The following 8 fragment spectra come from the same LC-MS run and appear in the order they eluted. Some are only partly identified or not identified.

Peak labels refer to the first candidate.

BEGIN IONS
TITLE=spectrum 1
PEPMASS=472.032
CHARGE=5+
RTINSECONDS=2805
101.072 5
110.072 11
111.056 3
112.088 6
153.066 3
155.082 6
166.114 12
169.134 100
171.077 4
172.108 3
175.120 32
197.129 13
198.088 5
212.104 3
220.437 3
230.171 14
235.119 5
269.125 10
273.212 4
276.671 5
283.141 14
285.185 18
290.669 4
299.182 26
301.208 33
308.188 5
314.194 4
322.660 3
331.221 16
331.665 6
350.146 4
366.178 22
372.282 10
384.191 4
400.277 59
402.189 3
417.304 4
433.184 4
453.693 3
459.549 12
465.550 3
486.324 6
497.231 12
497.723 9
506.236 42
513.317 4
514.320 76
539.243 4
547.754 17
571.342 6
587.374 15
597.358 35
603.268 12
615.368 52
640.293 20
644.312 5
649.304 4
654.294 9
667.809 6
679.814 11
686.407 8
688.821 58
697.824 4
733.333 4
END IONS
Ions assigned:
175.120 y1
331.221 y2
166.114 y2++
331.665 y5++
506.236 y8++
301.208 b1
400.277 b2
514.320 b3
615.368 b4
686.407 b5
314.194 y2-NH3
644.312 y5-H2O
322.660 y5-H2O++
497.231 y8-H2O++
497.723 y8-NH3++
547.754 y9-H3PO4++
640.293 y11-H3PO4++
688.821 y12-H3PO4++
597.358 b4-H2O
273.212 a1
372.282 a2
486.324 a3
587.374 a4
155.082 int. PG
169.134 int. PV-CO
197.129 int. PV
235.119 int. PH
283.141 int. PGQ
350.146 int. PHD
384.191 int. NTAP
101.072 imm Q
110.072 imm H
112.088 imm R-NH3
230.171 whole tag
Best hit: [TMT6plex]-AVNTAPVPGQT[Phospho]PHDESDRR (70%) or [TMT6plex]-AVNTAPVPGQTPHDES[Phospho]DRR (25%)
These differ only in where the modification sits.
From protein: Synaptotagmin-7 (Syt7, Q9R0N7); Observed mass: 2355.124 Da

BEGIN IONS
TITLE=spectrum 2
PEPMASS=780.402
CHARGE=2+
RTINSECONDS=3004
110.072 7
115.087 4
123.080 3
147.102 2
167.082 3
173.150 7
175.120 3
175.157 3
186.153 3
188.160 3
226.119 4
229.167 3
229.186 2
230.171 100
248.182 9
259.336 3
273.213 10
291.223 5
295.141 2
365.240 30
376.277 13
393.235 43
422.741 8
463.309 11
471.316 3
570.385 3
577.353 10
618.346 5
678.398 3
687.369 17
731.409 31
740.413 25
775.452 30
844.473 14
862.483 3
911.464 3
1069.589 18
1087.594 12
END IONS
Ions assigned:
376.277 y1
463.309 y2
577.353 y3
678.398 y4
775.452 y5
393.235 b1
618.346 b3
844.473 y6-H3PO4
422.741 y6-H3PO4++
1069.589 y8-H3PO4
687.369 b4-H3PO4
365.240 a1
731.409 p-H3PO4++
226.119 int. PQ
230.171 whole tag
Best hit: [TMT6plex]-YPQS[Phospho]PTNSK[TMT6plex] (99%)
Mods: a TMT 6/10/11-plex tag on the N-terminus, phosphorylation on S4 and a TMT 6/10/11-plex tag on K9; Cleavages seen: 7 of 8; From protein: Glutamate receptor ionotropic, NMDA 2B (Grin2b, Q01097); Observed mass: 1558.789 Da; Order not fixed by the main ion series: P2-Q3

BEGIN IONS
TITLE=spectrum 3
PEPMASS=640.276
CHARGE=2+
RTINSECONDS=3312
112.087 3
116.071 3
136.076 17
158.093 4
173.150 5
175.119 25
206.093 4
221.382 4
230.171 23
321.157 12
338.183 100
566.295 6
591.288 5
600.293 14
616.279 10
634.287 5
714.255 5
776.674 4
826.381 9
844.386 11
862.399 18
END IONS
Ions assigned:
175.119 y1
338.183 y2
566.295 y4
714.255 b4
158.093 y1-NH3
321.157 y2-NH3
616.279 b4-H3PO4
844.386 b6-H3PO4
591.288 p-H3PO4++
112.087 imm R-NH3
136.076 imm Y
230.171 whole tag
Best hit: [TMT6plex]-SS[Phospho]DDIDYR (50%) or [TMT6plex]-S[Phospho]SDDIDYR (40%)
These differ only in where the modification sits.
From protein: DmX-like protein 2 (Dmxl2, Q8BPN8); Observed mass: 1278.537 Da

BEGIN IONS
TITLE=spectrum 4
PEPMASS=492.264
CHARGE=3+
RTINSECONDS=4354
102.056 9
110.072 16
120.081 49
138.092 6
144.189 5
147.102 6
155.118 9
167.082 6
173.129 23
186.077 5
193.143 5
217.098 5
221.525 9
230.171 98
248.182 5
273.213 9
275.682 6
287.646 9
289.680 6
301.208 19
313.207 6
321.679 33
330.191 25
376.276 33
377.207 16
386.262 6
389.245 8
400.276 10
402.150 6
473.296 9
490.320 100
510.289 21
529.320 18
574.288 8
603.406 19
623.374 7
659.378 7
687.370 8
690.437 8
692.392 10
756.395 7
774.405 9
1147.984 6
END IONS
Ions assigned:
376.276 y1
490.320 y2
603.406 y3
690.437 y4
377.207 b1
473.296 y2-NH3
574.288 b3-H3PO4
687.370 b4-H3PO4
774.405 b5-H3PO4
230.171 whole tag
Best hit: [TMT6plex]-M[Oxidation]QS[Phospho]LSLNK[TMT6plex] (99%)
Mods: a TMT 6/10/11-plex tag on the N-terminus, oxidation on M1, phosphorylation on S3 and a TMT 6/10/11-plex tag on K8; Cleavages seen: 5 of 7; From protein: 28 kDa heat- and acid-stable phosphoprotein (Pdap1, Q3UHX2); Observed mass: 1473.770 Da; Order not fixed by the main ion series: Q2-L4

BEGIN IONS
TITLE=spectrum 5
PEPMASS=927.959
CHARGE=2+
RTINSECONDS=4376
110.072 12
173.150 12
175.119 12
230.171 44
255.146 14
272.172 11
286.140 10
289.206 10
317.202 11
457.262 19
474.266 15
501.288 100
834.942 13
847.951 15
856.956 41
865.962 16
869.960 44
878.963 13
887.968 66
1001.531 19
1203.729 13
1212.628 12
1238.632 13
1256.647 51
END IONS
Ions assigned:
175.119 y1
272.172 y2
474.266 y4
1001.531 y9
1256.647 y12
317.202 b1
255.146 y2-NH3
1238.632 y12-H2O
501.288 b3-H3PO4
289.206 a1
878.963 p-H3PO4++
286.140 int. TPS
230.171 whole tag
Best hit: [TMT6plex]-STT[Phospho]PGTPSTIETTPR (75%) or [TMT6plex]-ST[Phospho]TPGTPSTIETTPR (10%)
These differ only in where the modification sits.
From protein: Protein CBFA2T1 (Runx1t1, Q61909); Observed mass: 1853.903 Da

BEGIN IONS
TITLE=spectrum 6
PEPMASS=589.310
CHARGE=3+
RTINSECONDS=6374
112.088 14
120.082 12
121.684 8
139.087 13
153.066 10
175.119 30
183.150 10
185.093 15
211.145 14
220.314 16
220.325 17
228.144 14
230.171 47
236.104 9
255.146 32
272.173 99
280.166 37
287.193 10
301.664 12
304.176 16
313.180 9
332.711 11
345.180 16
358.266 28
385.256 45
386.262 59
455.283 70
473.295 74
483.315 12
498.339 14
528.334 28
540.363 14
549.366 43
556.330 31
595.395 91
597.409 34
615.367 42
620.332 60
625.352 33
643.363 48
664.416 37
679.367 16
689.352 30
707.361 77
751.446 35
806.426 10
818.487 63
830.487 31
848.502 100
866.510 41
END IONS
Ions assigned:
175.119 y1
272.173 y2
385.256 y3
498.339 y4
595.395 y5
287.193 b1
386.262 b2
473.295 b3
620.332 b4
707.361 b5
255.146 y2-NH3
664.416 y6-H3PO4
332.711 y6-H3PO4++
751.446 y7-H3PO4
848.502 y8-H3PO4
455.283 b3-H2O
556.330 b4-CH4SO
643.363 b5-CH4SO
689.352 b5-H2O
358.266 a2
679.367 a5
183.150 int. LP-CO
185.093 int. PS
211.145 int. LP
112.088 imm R-NH3
230.171 whole tag
Best hit: [TMT6plex]-GVSM[Oxidation]SLPSS[Phospho]PLLPR (95%)
Mods: a TMT 6/10/11-plex tag on the N-terminus, oxidation on M4 and phosphorylation on S9; Cleavages seen: 10 of 13; From protein: Protein TANC1 (Tanc1, Q0VGY8); Observed mass: 1764.908 Da; Order not fixed by the main ion series: L6-S9

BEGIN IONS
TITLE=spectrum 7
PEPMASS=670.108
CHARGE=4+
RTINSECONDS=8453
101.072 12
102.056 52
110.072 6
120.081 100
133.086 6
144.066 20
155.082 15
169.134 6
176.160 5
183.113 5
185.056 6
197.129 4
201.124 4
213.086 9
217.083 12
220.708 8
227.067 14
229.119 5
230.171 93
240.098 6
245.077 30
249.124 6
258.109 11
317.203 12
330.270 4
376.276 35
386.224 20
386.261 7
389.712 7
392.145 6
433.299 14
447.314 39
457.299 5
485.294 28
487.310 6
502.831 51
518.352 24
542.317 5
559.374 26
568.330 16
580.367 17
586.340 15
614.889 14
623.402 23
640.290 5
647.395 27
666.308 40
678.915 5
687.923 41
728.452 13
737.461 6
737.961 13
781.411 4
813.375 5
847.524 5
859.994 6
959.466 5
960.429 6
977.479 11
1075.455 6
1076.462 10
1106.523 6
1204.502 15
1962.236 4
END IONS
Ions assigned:
376.276 y1
447.314 y2
518.352 y3
647.395 y4
502.831 y5++
559.374 y6++
623.402 y7++
687.923 y8++
737.461 y9++
317.203 b1
960.429 b6
1075.455 b7
1204.502 b8
614.889 y7-NH3++
678.915 y8-H2O++
728.452 y9-H2O++
386.224 b2-H3PO4
485.294 b3-H3PO4
586.340 b4-H3PO4
666.308 b4-H2O
813.375 b5-H2O
977.479 b7-H3PO4
1106.523 b8-H3PO4
183.113 int. VT-H2O
201.124 int. VT
217.083 int. ED-CO
227.067 int. ED-H2O
229.119 int. EV
240.098 int. EQ-H2O
245.077 int. ED
249.124 int. TF
258.109 int. EQ
392.145 int. FED
487.310 int. K[TMT6plex]E
101.072 imm Q
102.056 imm E
120.081 imm F
230.171 whole tag
Best hit: [TMT6plex]-SS[Phospho]VTFEDEVEQIK[TMT6plex]EAAK[TMT6plex] (95%)
Mods: a TMT 6/10/11-plex tag on the N-terminus, phosphorylation on S2, a TMT 6/10/11-plex tag on K13 and a TMT 6/10/11-plex tag on K17; Cleavages seen: 12 of 16; From protein: G-protein coupled receptor 161 (Gpr161, B2RPY5); Observed mass: 2676.403 Da; Order not fixed by the main ion series: S2-E6

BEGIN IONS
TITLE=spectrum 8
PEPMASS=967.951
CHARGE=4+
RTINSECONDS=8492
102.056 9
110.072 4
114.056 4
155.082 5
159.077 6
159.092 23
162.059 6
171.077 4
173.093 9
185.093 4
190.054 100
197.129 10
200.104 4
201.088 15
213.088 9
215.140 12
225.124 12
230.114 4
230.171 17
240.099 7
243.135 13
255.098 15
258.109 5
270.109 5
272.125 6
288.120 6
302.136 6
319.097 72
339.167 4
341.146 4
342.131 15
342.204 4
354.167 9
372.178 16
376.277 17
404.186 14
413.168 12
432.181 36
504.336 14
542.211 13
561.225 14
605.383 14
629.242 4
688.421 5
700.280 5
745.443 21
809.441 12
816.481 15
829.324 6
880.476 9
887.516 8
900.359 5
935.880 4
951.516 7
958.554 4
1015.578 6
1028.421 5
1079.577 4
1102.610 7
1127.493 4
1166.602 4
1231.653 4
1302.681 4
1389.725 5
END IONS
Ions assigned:
376.277 y1
504.336 y2
605.383 y3
809.441 y5
880.476 y6
951.516 y7
1079.577 y9
1166.602 y10
190.054 b1
319.097 b2
432.181 b3
561.225 b4
688.421 y4-CH4SO
745.443 y5-CH4SO
816.481 y6-CH4SO
887.516 y7-CH4SO
958.554 y8-CH4SO
1015.578 y9-CH4SO
1102.610 y10-CH4SO
1231.653 y11-CH4SO
1302.681 y12-CH4SO
1389.725 y13-CH4SO
255.098 b2-CH4SO
162.059 a1
404.186 a3
155.082 int. TA-H2O
159.077 int. SA
173.093 int. TA
185.093 int. PD-CO
197.129 int. VP
200.104 int. AGA
201.088 int. EA
213.088 int. PD
215.140 int. EL-CO
225.124 int. EL-H2O
230.114 int. TQ
240.099 int. EAG-H2O
243.135 int. EL
258.109 int. EAG
270.109 int. AES-H2O
272.125 int. AEA
288.120 int. AES
302.136 int. TAE
342.131 int. PDE
342.204 int. LEV
354.167 int. ELE-H2O
372.178 int. ELE
413.168 int. PDEA
542.211 int. PDEAE
629.242 int. PDEAES
102.056 imm E
159.092 imm W
230.171 whole tag
Best hit: [Acetyl]-M[Oxidation]ELEVPDEAESAEAGAVTAEAAWSAESGAAAGM[Oxidation]TQK[TMT6plex] (90%)
Mods: acetylation on the N-terminus, oxidation on M1, oxidation on M33 and a TMT 6/10/11-plex tag on K36; Cleavages seen: 12 of 35; From protein: Phosphatidylinositol 4-phosphate 5-kinase type-1 gamma (Pip5k1c, O70161); Observed mass: 3867.775 Da; Order not fixed by the main ion series: V5-E26, G28-A29, G32-M33

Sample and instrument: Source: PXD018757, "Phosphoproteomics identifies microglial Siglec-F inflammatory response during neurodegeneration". Sample species: Mus musculus. Conditions of this sample: method: TMT labelled, phosphopeptide enrichment, LC-MS/MS. Digest: trypsin. Precursors were fragmented using HCD.